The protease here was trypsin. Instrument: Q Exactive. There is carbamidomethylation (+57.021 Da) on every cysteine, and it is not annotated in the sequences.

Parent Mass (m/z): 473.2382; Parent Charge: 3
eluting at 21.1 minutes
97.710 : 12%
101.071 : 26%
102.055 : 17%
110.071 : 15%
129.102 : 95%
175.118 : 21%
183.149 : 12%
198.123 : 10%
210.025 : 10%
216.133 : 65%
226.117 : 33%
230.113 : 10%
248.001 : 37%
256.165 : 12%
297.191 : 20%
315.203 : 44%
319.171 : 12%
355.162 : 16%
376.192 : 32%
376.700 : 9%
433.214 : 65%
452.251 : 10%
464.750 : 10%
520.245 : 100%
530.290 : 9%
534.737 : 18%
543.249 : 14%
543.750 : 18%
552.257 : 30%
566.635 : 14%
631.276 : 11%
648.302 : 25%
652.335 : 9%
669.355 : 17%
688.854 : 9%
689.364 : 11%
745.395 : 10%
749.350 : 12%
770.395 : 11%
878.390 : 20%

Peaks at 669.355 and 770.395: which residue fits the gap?
Taking the difference yields 101.040, in agreement with threonine (T), residue mass 101.048.

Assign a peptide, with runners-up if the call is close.
SKVPQETQSGGGSR
Confidence: 99%

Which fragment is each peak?
101.071 is imm Q, 102.055 is imm E, 175.118 is y1, 198.123 is b2-H2O, 216.133 is b2, 226.117 is PQ internal, 230.113 is TQ internal, 297.191 is b3-H2O, 315.203 is b3, 319.171 is y3, 355.162 is PQE internal, 376.192 is y4, 376.700 is b7-H2O(2+), 433.214 is y5, 520.245 is y6, 543.249 is y11-H2O(2+), 543.750 is y11-H2O(2+) isotope, 552.257 is y11(2+), 631.276 is y7-NH3, 648.302 is y7, 669.355 is b6, 749.350 is y8, 770.395 is b7, 878.390 is y9

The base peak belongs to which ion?
The peak at m/z 520.245 is y6: the last 6 residues (SGGGSR), charge 1+.

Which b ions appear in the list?
b2, b3, b6 and b7.

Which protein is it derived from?
Latent-transforming growth factor beta-binding protein 1 (LTBP1, Q14766, Homo sapiens), residues 141 to 154.

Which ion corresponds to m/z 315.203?
The peak at m/z 315.203 belongs to b3, i.e. the first 3 residues (SKV), charge 1+.